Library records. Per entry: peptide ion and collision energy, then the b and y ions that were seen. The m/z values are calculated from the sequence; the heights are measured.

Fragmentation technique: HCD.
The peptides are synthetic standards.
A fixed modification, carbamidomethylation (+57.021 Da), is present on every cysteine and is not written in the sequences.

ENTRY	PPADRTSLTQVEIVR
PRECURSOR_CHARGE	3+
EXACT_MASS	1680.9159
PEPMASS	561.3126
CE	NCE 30
175.1190 ... 4 "y(1)" / 387.2714 ... 3 "y(3)" / 422.7480 ... 1 "y(7) 2+" / 470.2484 ... 2 "b(9) 2+" / 516.3140 ... 8 "y(4)" / 534.2776 ... 4 "b(10) 2+" / 583.8118 ... 2 "b(11) 2+" / 615.3824 ... 8 "y(5)"
648.3331 ... 4 "b(12) 2+" / 651.3804 ... 4 "y(11) 2+" / 708.8939 ... 2 "y(12) 2+" / 743.4410 ... 4 "y(6)" / 744.4125 ... 13 "y(13) 2+" / 792.9388 ... 100 "y(14) 2+" / 844.4887 ... 3 "y(7)"

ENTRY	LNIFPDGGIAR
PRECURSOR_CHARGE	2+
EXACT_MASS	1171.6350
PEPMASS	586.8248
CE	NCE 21
228.1343 ... 46 "b(2)" / 341.2183 ... 45 "b(3)" / 343.1850 ... 5 "y(7) 2+" / 416.7192 ... 5 "y(8) 2+" / 473.2613 ... 6 "y(9) 2+" / 488.2867 ... 24 "b(4)" / 530.2827 ... 4 "y(10) 2+" / 588.3100 ... 2 "y(6)"
685.3628 ... 100 "y(7)" / 832.4312 ... 40 "y(8)" / 945.5153 ... 17 "y(9)" / 1059.5582 ... 1 "y(10)"

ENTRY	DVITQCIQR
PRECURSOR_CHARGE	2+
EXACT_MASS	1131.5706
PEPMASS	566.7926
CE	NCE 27
175.1190 ... 15 "y(1)" / 215.1026 ... 48 "b(2)" / 303.1775 ... 7 "y(2)" / 328.1867 ... 18 "b(3)" / 352.6790 ... 4 "y(5) 2+" / 403.2029 ... 9 "y(6) 2+" / 416.2616 ... 5 "y(3)" / 429.2344 ... 8 "b(4)"
459.7449 ... 30 "y(7) 2+" / 557.2930 ... 16 "b(5)" / 576.2922 ... 31 "y(4)" / 704.3508 ... 39 "y(5)" / 805.3985 ... 100 "y(6)" / 918.4825 ... 54 "y(7)"

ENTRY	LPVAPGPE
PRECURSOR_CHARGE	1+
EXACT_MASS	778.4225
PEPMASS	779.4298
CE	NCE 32
211.1441 ... 7 "b(2)" / 245.1132 ... 43 "y(2)" / 302.1347 ... 21 "y(3)" / 310.2125 ... 9 "b(3)" / 381.2496 ... 15 "b(4)" / 399.1874 ... 100 "y(4)" / 470.2245 ... 23 "y(5)" / 478.3024 ... 2 "b(5)"
535.3239 ... 4 "b(6)" / 666.3457 ... 4 "y(7)"

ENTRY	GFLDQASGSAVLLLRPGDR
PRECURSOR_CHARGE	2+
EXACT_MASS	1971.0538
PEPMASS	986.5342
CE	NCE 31
175.1190 ... 53 "y(1)" / 205.0972 ... 9 "b(2)" / 318.1812 ... 5 "b(3)" / 433.2082 ... 5 "b(4)" / 444.2201 ... 31 "y(4)" / 561.2667 ... 2 "b(5)" / 598.8591 ... 2 "y(11) 2+" / 627.3699 ... 5 "y(12) 2+"
632.3038 ... 3 "b(6)" / 670.8859 ... 4 "y(13) 2+" / 706.4044 ... 5 "y(14) 2+" / 719.3359 ... 2 "b(7)" / 770.4337 ... 100 "y(15) 2+" / 827.9472 ... 8 "y(16) 2+" / 863.3893 ... 2 "b(9)" / 884.4892 ... 5 "y(17) 2+"
939.5734 ... 2 "y(8)" / 1033.4949 ... 3 "b(11)" / 1038.6418 ... 2 "y(9)" / 1259.6631 ... 2 "b(13)" / 1411.8016 ... 2 "y(14)" / 1528.8481 ... 7 "b(15)" / 1797.9493 ... 18 "b(18)"

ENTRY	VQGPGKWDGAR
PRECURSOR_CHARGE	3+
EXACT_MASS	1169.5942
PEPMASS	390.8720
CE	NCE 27
175.1190 ... 5 "y(1)" / 228.1343 ... 14 "b(2)" / 285.1557 ... 2 "b(3)" / 303.1775 ... 25 "y(3)" / 366.6930 ... 7 "y(6) 2+" / 395.2037 ... 6 "y(7) 2+" / 418.2045 ... 17 "y(4)" / 443.7301 ... 25 "y(8) 2+"
463.2299 ... 4 "b(9) 2+" / 472.2408 ... 100 "y(9) 2+" / 536.2701 ... 7 "y(10) 2+" / 604.2838 ... 40 "y(5)" / 732.3787 ... 5 "y(6)" / 789.4002 ... 16 "y(7)" / 886.4530 ... 3 "y(8)"

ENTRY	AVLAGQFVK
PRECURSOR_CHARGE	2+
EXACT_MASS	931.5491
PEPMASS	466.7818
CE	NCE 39
147.1128 ... 35 "y(1)" / 171.1128 ... 100 "b(2)" / 246.1812 ... 35 "y(2)" / 261.1577 ... 3 "y(4) 2+" / 284.1969 ... 16 "b(3)" / 325.1870 ... 4 "y(6) 2+" / 355.2340 ... 1 "b(4)" / 393.2496 ... 46 "y(3)"
431.2633 ... 2 "y(8) 2+" / 521.3082 ... 6 "y(4)" / 578.3297 ... 58 "y(5)" / 649.3668 ... 79 "y(6)" / 762.4509 ... 42 "y(7)"

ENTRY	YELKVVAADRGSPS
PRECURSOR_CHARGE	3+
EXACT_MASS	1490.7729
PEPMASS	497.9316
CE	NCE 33
106.0499 ... 3 "y(1)" / 203.1026 ... 91 "y(2)" / 290.1347 ... 2 "y(3)" / 293.1132 ... 100 "b(2)" / 317.1840 ... 4 "b(5) 2+" / 345.1643 ... 1 "y(7) 2+" / 366.7182 ... 4 "b(6) 2+" / 380.6828 ... 2 "y(8) 2+"
402.2367 ... 2 "b(7) 2+" / 406.1973 ... 22 "b(3)" / 503.2572 ... 12 "y(5)" / 534.2922 ... 14 "b(4)" / 543.7988 ... 12 "y(11) 2+" / 573.3193 ... 4 "b(10) 2+" / 601.8300 ... 9 "b(11) 2+" / 618.2842 ... 36 "y(6)"
633.3607 ... 40 "b(5)" / 645.3461 ... 75 "b(12) 2+" / 664.8621 ... 5 "y(13) 2+" / 689.3213 ... 71 "y(7)" / 732.4291 ... 12 "b(6)" / 760.3584 ... 79 "y(8)" / 803.4662 ... 5 "b(7)" / 859.4268 ... 36 "y(9)"
958.4952 ... 27 "y(10)" / 1086.5902 ... 1 "y(11)"

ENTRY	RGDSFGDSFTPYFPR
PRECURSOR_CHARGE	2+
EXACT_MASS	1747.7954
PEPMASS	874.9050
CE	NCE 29
175.1190 ... 15 "y(1)" / 272.1717 ... 18 "y(2)" / 329.1568 ... 54 "b(3)" / 419.2401 ... 6 "y(3)" / 535.7305 ... 6 "b(10) 2+" / 584.2569 ... 6 "b(11) 2+" / 679.3562 ... 11 "y(5)" / 735.3057 ... 100 "b(7)"
780.4039 ... 4 "y(6)" / 822.3376 ... 5 "b(8)" / 927.4723 ... 5 "y(7)" / 1014.5043 ... 89 "y(8)" / 1070.4537 ... 21 "b(10)" / 1186.5527 ... 8 "y(10)" / 1330.5698 ... 14 "b(12)" / 1333.6212 ... 7 "y(11)"
1420.6532 ... 39 "y(12)" / 1477.6383 ... 19 "b(13)" / 1535.6802 ... 4 "y(13)" / 1574.6910 ... 3 "b(14)" / 1592.7015 ... 15 "y(14)"

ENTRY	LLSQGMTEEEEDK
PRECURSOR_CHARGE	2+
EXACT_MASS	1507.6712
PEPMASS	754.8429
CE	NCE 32
147.1128 ... 6 "y(1)" / 227.1754 ... 48 "b(2)" / 262.1397 ... 16 "y(2)" / 314.2074 ... 8 "b(3)" / 391.1823 ... 10 "y(3)" / 440.1825 ... 2 "y(7) 2+" / 442.2660 ... 1 "b(4)" / 499.2875 ... 1 "b(5)"
520.2249 ... 19 "y(4)" / 598.2428 ... 4 "y(10) 2+" / 641.7588 ... 3 "y(11) 2+" / 649.2675 ... 24 "y(5)" / 698.3008 ... 1 "y(12) 2+" / 778.3101 ... 21 "y(6)" / 879.3578 ... 48 "y(7)" / 1010.3983 ... 20 "y(8)"
1067.4198 ... 100 "y(9)" / 1195.4783 ... 9 "y(10)" / 1282.5104 ... 78 "y(11)" / 1395.5944 ... 7 "y(12)"